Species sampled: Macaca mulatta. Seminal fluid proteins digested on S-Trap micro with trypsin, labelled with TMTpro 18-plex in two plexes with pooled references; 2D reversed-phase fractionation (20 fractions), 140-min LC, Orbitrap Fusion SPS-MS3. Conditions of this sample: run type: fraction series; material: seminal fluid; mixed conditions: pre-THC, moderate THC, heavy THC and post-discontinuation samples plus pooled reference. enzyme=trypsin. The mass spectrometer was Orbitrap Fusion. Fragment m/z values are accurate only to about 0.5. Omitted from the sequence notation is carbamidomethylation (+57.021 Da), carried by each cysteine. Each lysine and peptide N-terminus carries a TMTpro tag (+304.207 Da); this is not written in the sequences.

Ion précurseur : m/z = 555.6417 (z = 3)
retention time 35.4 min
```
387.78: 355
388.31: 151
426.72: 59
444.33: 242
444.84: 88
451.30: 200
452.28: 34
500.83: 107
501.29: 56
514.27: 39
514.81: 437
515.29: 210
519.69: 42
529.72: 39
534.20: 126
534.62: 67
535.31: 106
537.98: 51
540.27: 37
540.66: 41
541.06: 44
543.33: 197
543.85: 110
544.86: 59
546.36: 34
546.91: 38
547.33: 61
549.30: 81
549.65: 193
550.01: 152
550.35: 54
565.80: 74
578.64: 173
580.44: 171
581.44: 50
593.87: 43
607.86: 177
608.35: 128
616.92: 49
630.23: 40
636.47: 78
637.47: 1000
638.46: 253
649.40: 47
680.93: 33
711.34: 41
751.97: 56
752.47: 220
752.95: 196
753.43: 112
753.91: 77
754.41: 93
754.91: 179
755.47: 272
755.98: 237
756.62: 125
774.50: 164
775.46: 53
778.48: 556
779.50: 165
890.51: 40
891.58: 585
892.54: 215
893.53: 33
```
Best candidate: TENELHGEK 0.99
Modifications: only the fixed ones
Calculated monoisotopic mass: 1663.9026 Da
Explained intensity: 55%
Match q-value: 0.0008
Fragment assignments: 637.47 [y3+] | 891.58 [b5+] | 778.48 [b4+] | 514.81 [b6++] | 387.78 [y4++] | 638.46 [y3+ isotope] | 444.33 [y5++] | 892.54 [b5+ isotope] | 451.30 [y1+] | 543.33 [b7++] | 607.86 [b8++] | 580.44 [y2+] | 779.50 [b4+ isotope] | 774.50 [y4+] | 550.01 [p-H2O+++] | 775.46 [y4+ isotope] | 581.44 [y2+ isotope] | 649.40 [b3+] | 452.28 [y1+ isotope]